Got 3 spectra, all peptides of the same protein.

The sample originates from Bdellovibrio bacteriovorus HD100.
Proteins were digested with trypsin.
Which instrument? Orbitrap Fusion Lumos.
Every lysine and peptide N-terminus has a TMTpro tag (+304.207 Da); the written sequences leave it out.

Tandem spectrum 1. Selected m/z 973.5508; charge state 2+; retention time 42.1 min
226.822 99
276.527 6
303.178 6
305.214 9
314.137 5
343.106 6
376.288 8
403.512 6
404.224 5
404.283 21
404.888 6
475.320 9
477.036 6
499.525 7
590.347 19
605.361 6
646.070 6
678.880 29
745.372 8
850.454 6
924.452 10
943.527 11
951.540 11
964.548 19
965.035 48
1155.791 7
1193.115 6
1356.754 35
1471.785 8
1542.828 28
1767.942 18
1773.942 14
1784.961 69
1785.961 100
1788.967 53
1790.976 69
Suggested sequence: VADKYTQQTQR
Certainty: 0.99
Explained peaks:
* 303.178 = y2
* 305.214 = cleaved tag
* 376.288 = a1
* 404.224 = y3
* 404.283 = b1
* 475.320 = b2
* 590.347 = b3
* 678.880 = y8^2+
* 924.452 = y7
* 964.548 = precursor-H2O^2+
* 965.035 = precursor-NH3^2+
* 1356.754 = y8
* 1471.785 = y9
* 1542.828 = y10

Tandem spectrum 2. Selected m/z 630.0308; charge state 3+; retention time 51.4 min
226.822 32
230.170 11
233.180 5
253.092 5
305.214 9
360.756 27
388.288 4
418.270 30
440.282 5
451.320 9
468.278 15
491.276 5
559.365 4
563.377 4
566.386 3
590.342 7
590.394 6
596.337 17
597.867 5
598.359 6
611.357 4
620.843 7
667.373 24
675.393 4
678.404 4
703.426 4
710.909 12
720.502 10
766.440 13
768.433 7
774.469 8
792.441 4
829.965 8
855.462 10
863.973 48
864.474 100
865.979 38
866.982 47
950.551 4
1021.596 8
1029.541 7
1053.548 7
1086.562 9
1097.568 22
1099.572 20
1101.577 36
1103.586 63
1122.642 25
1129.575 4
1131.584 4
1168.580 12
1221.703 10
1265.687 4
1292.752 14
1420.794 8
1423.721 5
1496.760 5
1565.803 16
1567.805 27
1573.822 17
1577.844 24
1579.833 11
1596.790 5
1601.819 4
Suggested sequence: YQAVTADDIKR
Certainty: 0.99
Explained peaks:
* 305.214 = cleaved tag
* 360.756 = y3^2+
* 418.270 = y4^2+
* 440.282 = a1
* 468.278 = b1
* 590.394 = y2-NH3
* 596.337 = b2
* 611.357 = y8^2+
* 667.373 = b3
* 710.909 = y10^2+
* 720.502 = y3
* 766.440 = b4
* 950.551 = y5
* 1021.596 = y6
* 1053.548 = b7
* 1122.642 = y7
* 1168.580 = b8
* 1221.703 = y8
* 1292.752 = y9
* 1420.794 = y10

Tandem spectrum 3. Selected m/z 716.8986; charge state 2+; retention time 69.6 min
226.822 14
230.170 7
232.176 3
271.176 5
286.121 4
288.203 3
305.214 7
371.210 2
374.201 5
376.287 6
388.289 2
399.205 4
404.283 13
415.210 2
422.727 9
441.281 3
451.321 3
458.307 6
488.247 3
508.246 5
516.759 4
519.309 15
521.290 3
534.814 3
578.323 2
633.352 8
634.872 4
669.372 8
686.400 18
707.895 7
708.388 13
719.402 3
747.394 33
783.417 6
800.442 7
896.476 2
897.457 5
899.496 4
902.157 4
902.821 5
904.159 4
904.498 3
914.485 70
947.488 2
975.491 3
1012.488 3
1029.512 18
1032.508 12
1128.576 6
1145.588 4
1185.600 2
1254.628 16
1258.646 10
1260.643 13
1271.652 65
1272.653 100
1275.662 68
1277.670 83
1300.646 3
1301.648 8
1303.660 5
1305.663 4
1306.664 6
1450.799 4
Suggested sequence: VDNNPMGLLR
Certainty: 0.99
Explained peaks:
* 271.176 = y2-NH3
* 286.121 = int. PMG
* 288.203 = y2
* 305.214 = cleaved tag
* 376.287 = a1
* 399.205 = int. PMGL
* 404.283 = b1
* 441.281 = y4-NH3
* 458.307 = y4
* 519.309 = b2
* 633.352 = b3
* 669.372 = y6-NH3
* 686.400 = y6
* 707.895 = precursor-H2O^2+
* 708.388 = precursor-NH3^2+
* 719.402 = a4
* 747.394 = b4
* 783.417 = y7-NH3
* 800.442 = y7
* 897.457 = y8-NH3
* 914.485 = y8
* 947.488 = a6
* 975.491 = b6
* 1012.488 = y9-NH3
* 1029.512 = y9
* 1032.508 = b7
* 1128.576 = b8-NH3
* 1145.588 = b8

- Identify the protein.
  Protease (Bd1077, Q6MNZ5).

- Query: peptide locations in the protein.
  VDNNPMGLLR (181-190), YQAVTADDIKR (432-442), VADKYTQQTQR (443-453).

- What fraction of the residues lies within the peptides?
  Out of 466 residues, 32; that is 7%.